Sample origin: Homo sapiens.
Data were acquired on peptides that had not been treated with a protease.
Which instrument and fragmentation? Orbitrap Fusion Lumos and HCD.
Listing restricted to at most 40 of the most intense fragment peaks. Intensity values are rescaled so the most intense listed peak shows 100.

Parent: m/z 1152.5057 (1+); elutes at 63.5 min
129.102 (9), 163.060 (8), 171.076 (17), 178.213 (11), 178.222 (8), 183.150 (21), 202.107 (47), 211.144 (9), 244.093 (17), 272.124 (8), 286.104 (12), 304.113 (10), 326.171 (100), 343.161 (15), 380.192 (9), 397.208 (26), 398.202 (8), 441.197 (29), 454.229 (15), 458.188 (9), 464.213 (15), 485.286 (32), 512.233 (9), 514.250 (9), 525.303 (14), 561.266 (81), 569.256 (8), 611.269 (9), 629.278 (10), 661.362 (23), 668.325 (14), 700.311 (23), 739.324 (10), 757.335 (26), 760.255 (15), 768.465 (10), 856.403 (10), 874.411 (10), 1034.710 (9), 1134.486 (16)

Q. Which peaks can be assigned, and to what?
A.
  304.11 b3+ +STD
  514.25 b5+ +PL
  629.28 b6+ +D
  700.31 b7+ +A
  757.34 b8+ +G
  856.40 b9+ +V
  611.27 b6-H2O+
  739.32 b8-H2O+
  1134.49 p-H2O+

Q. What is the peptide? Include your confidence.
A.
1) STDPLDAGVDY (very strong, 99%)

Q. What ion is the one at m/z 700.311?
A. The ion observed at m/z 700.311 is b7+. It represents the first 7 residues (STDPLDA), charge 1+.

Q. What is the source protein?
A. Serine/threonine-protein phosphatase 6 regulatory ankyrin repeat subunit C (ANKRD52, Q8NB46), residues 779 to 789.

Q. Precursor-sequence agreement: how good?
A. Theoretical m/z = 1152.5055, thus error = +0.2 ppm.

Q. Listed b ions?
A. b3, b5, b6, b7, b8 and b9.